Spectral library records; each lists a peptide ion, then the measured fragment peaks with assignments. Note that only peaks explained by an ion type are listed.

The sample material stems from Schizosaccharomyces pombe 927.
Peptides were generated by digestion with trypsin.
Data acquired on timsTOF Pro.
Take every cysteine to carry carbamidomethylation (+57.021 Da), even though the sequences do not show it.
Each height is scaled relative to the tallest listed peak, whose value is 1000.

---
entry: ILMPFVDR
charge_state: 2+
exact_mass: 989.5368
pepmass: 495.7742
mz: [227.174, 290.146, 317.171, 389.213, 487.267, 536.282, 615.320, 616.307, 633.335, 764.375, 877.460]
intensity: [60, 17, 53, 32, 21, 275, 15, 122, 1000, 445, 115]
ann: ["b(2)", "y(2)", "y(5)++", "y(3)", "p-NH3++", "y(4)", "y(5)-H2O", "y(5)-NH3", "y(5)", "y(6)", "y(7)"]
Confidence: 0.99